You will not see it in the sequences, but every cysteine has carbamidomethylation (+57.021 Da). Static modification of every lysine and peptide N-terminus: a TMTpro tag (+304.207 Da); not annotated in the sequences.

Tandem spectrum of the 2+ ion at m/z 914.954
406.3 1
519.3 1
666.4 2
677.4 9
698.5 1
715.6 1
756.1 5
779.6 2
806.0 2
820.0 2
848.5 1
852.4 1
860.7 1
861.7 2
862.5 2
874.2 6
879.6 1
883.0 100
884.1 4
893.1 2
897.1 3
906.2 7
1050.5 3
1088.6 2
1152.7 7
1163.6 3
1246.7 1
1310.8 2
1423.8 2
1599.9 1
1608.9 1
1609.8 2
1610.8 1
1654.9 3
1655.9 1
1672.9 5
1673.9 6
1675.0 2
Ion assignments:
- b1+, 406.3
- b3+, 666.4
- y7+, 677.4
- b4+, 779.6
- p-H2O++, 906.2
- y11+, 1050.5
- b8+, 1152.7
- y12+, 1163.6
- y14+, 1423.8
- b14+, 1654.9
- b14+ isotope, 1655.9
Candidate: TLM(ox)IGNSDSAGATDR (almost certain, 99%)
PTMs: oxidation on M3 | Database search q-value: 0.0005 | Protein match: Pectate lyase (DEJ46_05160, A0A5P2ANV5) | Taxon: Streptomyces venezuelae | Precursor neutral mass: 1827.893 Da | Order not fixed by the main ion series: L2-M3, G5-D8, S9-D14

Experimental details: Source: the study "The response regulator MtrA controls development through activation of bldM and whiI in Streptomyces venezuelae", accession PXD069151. Species of origin: Streptomyces venezuelae. Proteolytic enzyme: trypsin. Instrument: Orbitrap Eclipse, CID. The fragment scans are low resolution (about ±0.5 m/z).